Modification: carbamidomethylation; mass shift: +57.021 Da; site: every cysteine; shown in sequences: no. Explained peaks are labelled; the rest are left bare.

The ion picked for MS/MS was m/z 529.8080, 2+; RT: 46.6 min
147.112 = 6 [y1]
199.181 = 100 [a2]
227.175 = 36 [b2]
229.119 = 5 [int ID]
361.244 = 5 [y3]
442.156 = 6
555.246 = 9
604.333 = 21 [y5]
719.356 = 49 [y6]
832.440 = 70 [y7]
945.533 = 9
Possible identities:
- LLIDDQTLK (confidence 99%)
Chemical formula: C47H83N11O16
Error: -0.5 ppm
Intensity explained: 93%
Backbone bonds with an ion: 5 of 8
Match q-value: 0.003
Measured neutral mass: 1057.601 Da
Order not shown by the fragments: D5-Q6, T7-L8

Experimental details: Taxon: Canis lupus familiaris. Sample details: strain: MDCK; material: small extracellular vesicles (100,000 g pellet) from conditioned medium; medium: culture medium without fetal bovine serum. The proteins underwent trypsin digestion. Instrument for these spectra: Q Exactive.